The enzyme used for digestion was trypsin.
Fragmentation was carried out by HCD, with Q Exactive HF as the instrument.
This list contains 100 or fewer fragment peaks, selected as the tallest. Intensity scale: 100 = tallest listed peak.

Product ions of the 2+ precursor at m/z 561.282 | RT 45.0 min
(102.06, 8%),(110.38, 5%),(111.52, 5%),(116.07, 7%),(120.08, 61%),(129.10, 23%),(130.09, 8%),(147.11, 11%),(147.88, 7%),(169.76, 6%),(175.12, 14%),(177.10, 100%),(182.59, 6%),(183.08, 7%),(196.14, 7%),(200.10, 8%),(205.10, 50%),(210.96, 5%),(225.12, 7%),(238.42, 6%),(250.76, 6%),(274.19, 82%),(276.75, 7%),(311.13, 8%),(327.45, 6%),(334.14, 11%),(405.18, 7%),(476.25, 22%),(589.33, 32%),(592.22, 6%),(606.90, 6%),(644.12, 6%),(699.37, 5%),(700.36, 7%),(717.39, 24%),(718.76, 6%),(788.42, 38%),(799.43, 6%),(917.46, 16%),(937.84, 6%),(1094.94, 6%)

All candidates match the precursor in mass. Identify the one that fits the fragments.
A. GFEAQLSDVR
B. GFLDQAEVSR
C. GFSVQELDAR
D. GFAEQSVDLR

Pick A, GFEAQLSDVR. A count of matched b and y ions gives 10 for A, 3 for B, 3 for C and 6 for D.

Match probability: 0.99
What each peak is:
175.12 → y1
274.19 → y2
476.25 → y4
589.33 → y5
717.39 → y6
788.42 → y7
917.46 → y8
205.10 → b2
334.14 → b3
405.18 → b4
700.36 → y6-NH3
177.10 → a2
200.10 → int(AQ)
102.06 → E immonium
120.08 → F immonium